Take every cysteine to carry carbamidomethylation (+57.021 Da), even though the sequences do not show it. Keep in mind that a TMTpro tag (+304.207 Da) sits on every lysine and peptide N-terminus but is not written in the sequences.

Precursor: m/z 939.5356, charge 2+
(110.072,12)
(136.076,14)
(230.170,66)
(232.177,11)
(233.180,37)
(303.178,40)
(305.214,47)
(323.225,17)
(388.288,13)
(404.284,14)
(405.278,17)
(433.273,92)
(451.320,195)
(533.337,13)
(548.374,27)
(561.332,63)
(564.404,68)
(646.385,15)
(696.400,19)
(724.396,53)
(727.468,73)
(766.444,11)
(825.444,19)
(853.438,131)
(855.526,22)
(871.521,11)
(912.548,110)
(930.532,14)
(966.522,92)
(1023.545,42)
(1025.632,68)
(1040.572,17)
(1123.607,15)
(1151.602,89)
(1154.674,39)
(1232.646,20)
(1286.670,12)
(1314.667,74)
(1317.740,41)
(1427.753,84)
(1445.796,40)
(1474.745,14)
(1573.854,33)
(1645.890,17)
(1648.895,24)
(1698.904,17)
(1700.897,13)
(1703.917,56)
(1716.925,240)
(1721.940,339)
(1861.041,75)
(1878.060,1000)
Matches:
- QQYELGQYIK | 99%
PTMs: only the fixed ones | Molecular formula: C74[13C]14H138N16[15N]4O24 | Error: +1.2 ppm | Organism: Python bivittatus
Interpreted peaks: immonium Y at 136.076, intact tag at 305.214, a1 at 405.278, b1 at 433.273, y1 at 451.320, a2 at 533.337, b2 at 561.332, y2 at 564.404, a3 at 696.400, b3 at 724.396, y3 at 727.468, a4 at 825.444, b4 at 853.438, y4 at 855.526, y5 at 912.548, p-H2O²⁺ at 930.532, b5 at 966.522, b6 at 1023.545, y6 at 1025.632, a7 at 1123.607, b7 at 1151.602, y7 at 1154.674, a8 at 1286.670, b8 at 1314.667, y8 at 1317.740, b9 at 1427.753, y9 at 1445.796, p at 1878.060

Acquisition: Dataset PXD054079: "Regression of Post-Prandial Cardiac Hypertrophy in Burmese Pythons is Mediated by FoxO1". Sampled organism(s): Python bivittatus. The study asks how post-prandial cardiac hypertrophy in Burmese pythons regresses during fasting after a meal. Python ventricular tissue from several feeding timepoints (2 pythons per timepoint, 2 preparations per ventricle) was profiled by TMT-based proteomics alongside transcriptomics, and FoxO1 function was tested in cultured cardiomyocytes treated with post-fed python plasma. The digest was prepared with trypsin. Note that the instrument was Q Exactive HF-X. Where isotope peaks gave a fragment's charge, it was converted to its singly charged m/z.